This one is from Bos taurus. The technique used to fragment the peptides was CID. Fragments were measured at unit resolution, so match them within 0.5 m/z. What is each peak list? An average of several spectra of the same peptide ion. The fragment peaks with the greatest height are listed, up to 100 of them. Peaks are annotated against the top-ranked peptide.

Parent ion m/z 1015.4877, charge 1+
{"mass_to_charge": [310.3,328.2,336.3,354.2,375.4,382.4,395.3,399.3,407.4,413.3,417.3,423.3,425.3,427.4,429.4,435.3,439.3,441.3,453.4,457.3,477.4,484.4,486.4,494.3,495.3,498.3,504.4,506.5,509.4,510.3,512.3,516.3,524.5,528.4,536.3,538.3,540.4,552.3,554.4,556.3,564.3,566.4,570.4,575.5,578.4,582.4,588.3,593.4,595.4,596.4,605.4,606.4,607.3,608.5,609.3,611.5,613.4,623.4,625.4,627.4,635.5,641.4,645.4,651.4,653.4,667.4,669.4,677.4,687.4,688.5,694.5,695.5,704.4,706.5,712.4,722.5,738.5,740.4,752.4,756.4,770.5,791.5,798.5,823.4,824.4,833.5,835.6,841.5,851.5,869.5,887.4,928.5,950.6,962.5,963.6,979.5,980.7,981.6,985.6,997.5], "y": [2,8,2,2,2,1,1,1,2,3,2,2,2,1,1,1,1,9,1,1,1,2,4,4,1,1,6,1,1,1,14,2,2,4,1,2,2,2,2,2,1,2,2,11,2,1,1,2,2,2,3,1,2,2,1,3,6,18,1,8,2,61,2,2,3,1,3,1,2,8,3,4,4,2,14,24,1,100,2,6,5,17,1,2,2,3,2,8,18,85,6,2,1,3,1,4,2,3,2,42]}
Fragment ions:
  504.4 y4
  575.5 y5
  688.5 y6
  791.5 y7
  441.3 b4
  512.3 b5
  641.4 b6
  740.4 b7
  869.5 b8
  423.3 b4-H2O
  494.3 b5-H2O
  623.4 b6-H2O
  722.5 b7-H2O
  851.5 b8-H2O
  712.4 a7
  841.5 a8
  997.5 parent-H2O
  495.3 b5-H2O isotope
Rank 1: SHCIAEVEK (confidence 0.99)
PTMs: none | Calculated mass: 1014.4804 Da